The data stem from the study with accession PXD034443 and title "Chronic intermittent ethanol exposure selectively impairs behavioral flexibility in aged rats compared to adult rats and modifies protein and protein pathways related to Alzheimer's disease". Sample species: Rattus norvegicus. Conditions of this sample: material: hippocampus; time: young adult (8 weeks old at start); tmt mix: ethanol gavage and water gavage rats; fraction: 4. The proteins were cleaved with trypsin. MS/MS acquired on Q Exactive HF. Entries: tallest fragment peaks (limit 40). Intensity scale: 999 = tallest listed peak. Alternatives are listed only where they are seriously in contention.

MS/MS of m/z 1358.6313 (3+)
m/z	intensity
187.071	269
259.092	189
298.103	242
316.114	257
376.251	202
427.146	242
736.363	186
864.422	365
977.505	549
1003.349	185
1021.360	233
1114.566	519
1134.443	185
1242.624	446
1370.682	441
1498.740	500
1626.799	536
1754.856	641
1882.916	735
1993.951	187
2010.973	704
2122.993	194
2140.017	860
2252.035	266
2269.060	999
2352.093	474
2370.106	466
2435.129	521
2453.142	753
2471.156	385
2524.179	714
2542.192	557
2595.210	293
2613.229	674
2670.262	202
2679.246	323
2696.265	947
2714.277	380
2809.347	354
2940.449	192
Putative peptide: (tmtpro)-AAC(cam)EQLHQQQQQQQEETTAATLLLQGEEEGEED
Conf.: very high
Mods: a TMTpro tag on the N-terminus and carbamidomethylation on C3; Theoretical neutral mass: 4072.8728 Da; Precursor error: -0.2 ppm; Bonds covered: 21 of 32; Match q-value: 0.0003
Interpreted peaks: 187.07 = internal-GE | 259.09 = internal-EE | 298.10 = internal-GEE-H2O | 316.11 = internal-GEE | 376.25 = b1+ | 736.36 = b4+ | 864.42 = b5+ | 977.51 = b6+ | 1003.35 = y9-H2O+ | 1021.36 = y9+ | 1114.57 = b7+ | 1134.44 = y10+ | 1242.62 = b8+ | 1370.68 = b9+ | 1498.74 = b10+ | 1626.80 = b11+ | 1754.86 = b12+ | 1882.92 = b13+ | 1993.95 = b14-NH3+ | 2010.97 = b14+ | 2122.99 = b15-NH3+ | 2140.02 = b15+ | 2252.04 = b16-NH3+ | 2269.06 = b16+ | 2352.09 = b17-H2O+ | 2370.11 = b17+ | 2453.14 = b18-H2O+ | 2471.16 = b18+ | 2524.18 = b19-H2O+ | 2542.19 = b19+ | 2595.21 = b20-H2O+ | 2613.23 = b20+ | 2696.27 = b21-H2O+ | 2714.28 = b21+ | 2809.35 = b22-H2O+ | 2940.45 = b23+